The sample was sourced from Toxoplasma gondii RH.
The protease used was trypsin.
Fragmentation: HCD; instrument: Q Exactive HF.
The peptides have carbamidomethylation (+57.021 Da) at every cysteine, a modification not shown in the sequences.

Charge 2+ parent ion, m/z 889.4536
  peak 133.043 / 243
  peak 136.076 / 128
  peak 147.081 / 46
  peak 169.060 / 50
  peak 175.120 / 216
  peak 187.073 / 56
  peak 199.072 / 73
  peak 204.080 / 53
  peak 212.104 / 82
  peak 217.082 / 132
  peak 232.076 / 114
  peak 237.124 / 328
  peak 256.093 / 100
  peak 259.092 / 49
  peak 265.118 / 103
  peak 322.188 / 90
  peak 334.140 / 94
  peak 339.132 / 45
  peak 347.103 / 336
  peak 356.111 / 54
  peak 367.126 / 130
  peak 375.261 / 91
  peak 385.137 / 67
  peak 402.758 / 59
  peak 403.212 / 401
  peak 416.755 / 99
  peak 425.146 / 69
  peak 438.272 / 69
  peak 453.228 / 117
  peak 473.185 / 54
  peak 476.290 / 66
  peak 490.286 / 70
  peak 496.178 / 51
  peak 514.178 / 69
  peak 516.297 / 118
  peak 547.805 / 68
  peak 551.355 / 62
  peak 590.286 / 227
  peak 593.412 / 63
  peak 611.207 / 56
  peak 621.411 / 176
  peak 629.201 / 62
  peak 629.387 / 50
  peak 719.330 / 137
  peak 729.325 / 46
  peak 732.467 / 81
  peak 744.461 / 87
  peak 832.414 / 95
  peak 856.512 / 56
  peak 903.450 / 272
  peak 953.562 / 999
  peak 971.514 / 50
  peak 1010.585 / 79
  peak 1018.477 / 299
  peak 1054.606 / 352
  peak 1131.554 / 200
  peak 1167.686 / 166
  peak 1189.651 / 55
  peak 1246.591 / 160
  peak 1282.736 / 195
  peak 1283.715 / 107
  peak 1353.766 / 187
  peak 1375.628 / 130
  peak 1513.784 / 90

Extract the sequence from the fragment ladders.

The precursor's neutral mass is 1776.893 Da, given m/z 889.4536 and charge 2+.

Reading the y ions from the C-terminus, with water plus a proton (19.018) as the start:
y1 175.120: +156.102 = R
y3 403.212: +228.092 = possibly D + L/I, or E + V, or M + P, or N + N
y4 516.297: +113.085 = L/I
y5 629.387: +113.090 = L/I
y7 856.512: +227.125 = possibly A + R, or L/I + N, or Q + V
y8 953.562: +97.050 = P
y9 1054.606: +101.044 = T
y10 1167.686: +113.080 = L/I
y? 1353.766: +186.080 = possibly W, or A + D, or E + G
y? 1513.784: +160.018 = C(+57.02)
From the final y ion to the whole peptide (MH+): 264.12 = possibly T + Y

b ladder, read from the N-terminal end, beginning with a proton (1.007):
b2 265.118: +264.111 = possibly T + Y
b3 425.146: +160.028 = C(+57.02)
b4 496.178: +71.032 = A
b5 611.207: +115.029 = D

Result: <gap 264.111>CADLTP<gap 227.125>LL<gap 228.092>R, incomplete where a mass is shown. Leu and Ile weigh the same, so both are written L.

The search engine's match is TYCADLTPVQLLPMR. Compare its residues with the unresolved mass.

Gap 264.111 -> TY (264.111)
Gap 227.125 -> VQ (227.127)
Gap 228.092 -> PM (228.093)
Its calculated mass is 1776.890 Da, and the precursor gives 1776.893.

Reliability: 0.99
Identified fragments: 133.043 immonium C(cam), 136.076 immonium Y, 175.120 y1+, 187.073 internal AD, 204.080 internal CA-CO, 232.076 internal CA, 237.124 a2+, 265.118 b2+, 347.103 internal CAD, 403.212 y3+, 425.146 b3+, 438.272 internal PVQL, 496.178 b4+, 516.297 y4+, 551.355 internal PVQLL, 611.207 b5+, 629.387 y5+, 856.512 y7+, 953.562 y8+, 1054.606 y9+, 1167.686 y10+, 1282.736 y11+, 1353.766 y12+, 1513.784 y13+